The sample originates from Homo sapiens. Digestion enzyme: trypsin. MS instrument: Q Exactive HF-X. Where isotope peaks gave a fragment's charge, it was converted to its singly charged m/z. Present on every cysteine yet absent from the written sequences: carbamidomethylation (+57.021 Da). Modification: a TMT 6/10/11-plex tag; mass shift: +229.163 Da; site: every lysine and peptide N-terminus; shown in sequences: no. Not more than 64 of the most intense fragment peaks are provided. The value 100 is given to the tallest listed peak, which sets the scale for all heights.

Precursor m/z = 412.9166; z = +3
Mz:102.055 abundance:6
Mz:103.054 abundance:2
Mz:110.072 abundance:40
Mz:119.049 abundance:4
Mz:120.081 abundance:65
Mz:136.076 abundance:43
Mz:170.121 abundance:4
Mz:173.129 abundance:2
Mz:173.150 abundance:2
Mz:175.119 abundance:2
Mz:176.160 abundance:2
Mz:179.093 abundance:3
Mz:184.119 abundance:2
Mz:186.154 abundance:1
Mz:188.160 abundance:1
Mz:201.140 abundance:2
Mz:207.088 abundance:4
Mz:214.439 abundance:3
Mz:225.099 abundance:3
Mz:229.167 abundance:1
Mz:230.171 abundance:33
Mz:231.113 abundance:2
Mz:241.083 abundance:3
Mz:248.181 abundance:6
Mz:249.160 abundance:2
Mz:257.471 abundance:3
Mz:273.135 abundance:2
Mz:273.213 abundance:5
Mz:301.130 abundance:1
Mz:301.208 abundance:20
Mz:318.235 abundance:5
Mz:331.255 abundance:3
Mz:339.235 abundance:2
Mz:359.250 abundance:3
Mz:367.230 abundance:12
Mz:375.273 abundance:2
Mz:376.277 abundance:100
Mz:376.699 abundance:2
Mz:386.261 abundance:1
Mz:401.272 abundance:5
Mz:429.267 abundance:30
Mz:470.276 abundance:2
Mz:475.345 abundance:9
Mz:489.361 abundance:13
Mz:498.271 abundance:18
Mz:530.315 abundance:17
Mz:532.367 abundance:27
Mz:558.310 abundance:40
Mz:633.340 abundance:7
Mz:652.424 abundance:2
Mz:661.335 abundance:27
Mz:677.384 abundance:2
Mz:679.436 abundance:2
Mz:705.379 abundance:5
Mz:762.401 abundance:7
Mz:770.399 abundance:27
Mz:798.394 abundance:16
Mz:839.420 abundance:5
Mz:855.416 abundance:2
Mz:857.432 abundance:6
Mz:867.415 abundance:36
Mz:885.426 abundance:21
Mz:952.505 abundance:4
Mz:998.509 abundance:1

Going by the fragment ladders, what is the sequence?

The precursor, m/z 412.9166 with charge state 3+, has neutral mass 1235.728 Da.

y-ion ladder, read starting at the C-terminus, from H2O plus a proton (19.018):
y1 376.277: +357.259 = K(+229.16)
y2 475.345: +99.068 = V
y3 532.367: +57.022 = G
y4 679.436: +147.069 = F
Step from the last y ion to MH+: 557.30 = an unresolved gap

b series | from N-terminus | start H+ (1.007):
b1 301.208: +300.201 = A with the terminal +229.16
b2 429.267: +128.059 = Q
b3 558.310: +129.043 = E
b4 705.379: +147.069 = F
b5 762.401: +57.022 = G
Subtract the last b ion from the whole peptide (MH+, less water): 456.32 = perhaps K(+229.16) + V (order unknown)

The match is the peptide AQEFGVK. Its calculated mass is 1235.728 Da.

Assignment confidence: confident
Peak labels: y1 at 376.277, y2 at 475.345, y3 at 532.367, y4 at 679.436, b1 at 301.208, b2 at 429.267, b3 at 558.310, b4 at 705.379, b5 at 762.401, y1-NH3 at 359.250, a1 at 273.213, a2 at 401.272, a3 at 530.315, a4 at 677.384, imm E at 102.055, imm F at 120.081, intact tag at 230.171